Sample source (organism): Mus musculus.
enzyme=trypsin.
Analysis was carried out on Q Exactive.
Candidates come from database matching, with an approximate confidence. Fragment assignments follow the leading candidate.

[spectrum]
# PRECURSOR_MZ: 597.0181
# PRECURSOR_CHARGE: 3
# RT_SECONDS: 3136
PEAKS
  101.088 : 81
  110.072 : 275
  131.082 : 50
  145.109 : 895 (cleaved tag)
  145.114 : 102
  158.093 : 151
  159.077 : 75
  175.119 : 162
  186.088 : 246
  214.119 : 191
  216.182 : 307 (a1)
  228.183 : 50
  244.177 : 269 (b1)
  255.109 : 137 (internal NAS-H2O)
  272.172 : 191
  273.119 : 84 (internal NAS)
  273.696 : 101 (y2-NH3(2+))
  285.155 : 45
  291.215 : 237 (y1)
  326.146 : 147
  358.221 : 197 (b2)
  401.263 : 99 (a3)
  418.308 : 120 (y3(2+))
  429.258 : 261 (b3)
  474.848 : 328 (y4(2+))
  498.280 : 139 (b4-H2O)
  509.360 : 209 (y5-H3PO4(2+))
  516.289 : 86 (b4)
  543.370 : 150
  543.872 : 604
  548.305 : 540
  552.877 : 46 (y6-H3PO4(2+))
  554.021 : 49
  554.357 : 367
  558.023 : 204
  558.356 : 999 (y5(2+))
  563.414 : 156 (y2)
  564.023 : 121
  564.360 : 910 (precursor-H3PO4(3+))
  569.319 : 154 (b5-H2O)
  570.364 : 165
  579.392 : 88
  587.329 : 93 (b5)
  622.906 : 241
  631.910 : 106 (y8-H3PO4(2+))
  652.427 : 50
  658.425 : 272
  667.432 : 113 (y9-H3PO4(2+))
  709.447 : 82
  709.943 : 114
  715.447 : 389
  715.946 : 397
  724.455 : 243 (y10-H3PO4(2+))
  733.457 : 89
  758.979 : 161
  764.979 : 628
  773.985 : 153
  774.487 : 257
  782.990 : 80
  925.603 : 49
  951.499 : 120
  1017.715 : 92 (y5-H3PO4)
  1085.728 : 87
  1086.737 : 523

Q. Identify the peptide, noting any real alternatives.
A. [+144.1021]-VNASASS[+79.9663]LK[+144.1021]K[+144.1021]K[+144.1021] (0.95) / [+144.1021]-VNASAS[+79.9663]SLK[+144.1021]K[+144.1021]K[+144.1021] (0.05)
The doubt is over which residue is modified.

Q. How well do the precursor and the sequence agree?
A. m/z calculated: 597.0192. Resulting error: -1.8 ppm.

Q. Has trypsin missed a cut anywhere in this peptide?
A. The sequence shows 2: after K9 and K10.